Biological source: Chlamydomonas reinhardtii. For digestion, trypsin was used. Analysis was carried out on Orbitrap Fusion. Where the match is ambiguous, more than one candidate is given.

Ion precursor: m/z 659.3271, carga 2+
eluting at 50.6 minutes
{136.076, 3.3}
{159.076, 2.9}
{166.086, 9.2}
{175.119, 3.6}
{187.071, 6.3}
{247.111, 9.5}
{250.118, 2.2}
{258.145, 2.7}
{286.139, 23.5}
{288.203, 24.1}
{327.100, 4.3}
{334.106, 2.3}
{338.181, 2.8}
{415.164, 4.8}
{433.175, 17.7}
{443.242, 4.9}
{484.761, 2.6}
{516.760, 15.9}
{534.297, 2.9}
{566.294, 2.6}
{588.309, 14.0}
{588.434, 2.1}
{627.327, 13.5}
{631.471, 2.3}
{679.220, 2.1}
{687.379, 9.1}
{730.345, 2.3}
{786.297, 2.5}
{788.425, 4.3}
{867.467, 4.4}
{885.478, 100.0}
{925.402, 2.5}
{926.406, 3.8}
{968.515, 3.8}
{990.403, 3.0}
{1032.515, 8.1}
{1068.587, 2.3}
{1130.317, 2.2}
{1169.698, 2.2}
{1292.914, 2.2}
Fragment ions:
| m/z | ion |
|---|---|
| 175.119 | y1 |
| 288.203 | y2 |
| 588.309 | y5 |
| 687.379 | y6 |
| 788.425 | y7 |
| 885.478 | y8 |
| 443.242 | y8 2+ |
| 1032.515 | y9 |
| 516.760 | y9 2+ |
| 566.294 | y10 2+ |
| 187.071 | b2 |
| 286.139 | b3 |
| 433.175 | b4 |
| 730.345 | b7 |
| 867.467 | y8-H2O |
| 968.515 | y9-CH4SO |
| 484.761 | y9-CH4SO 2+ |
| 534.297 | y10-CH4SO 2+ |
| 415.164 | b4-H2O |
| 159.076 | a2 |
| 258.145 | a3 |
| 627.327 | p-CH4SO 2+ |
| 247.111 | int VM(ox) |
Possible peptides:
1) GEVM(ox)PTVGQDLR	0.99
PTMs: oxidation on M4; Formula: C54H92N16O20S; Calculated mass: 1316.6395 Da; Precursor mass error: +0.1 ppm; Matched intensity: 85%; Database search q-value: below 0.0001; Organism: Chlamydomonas reinhardtii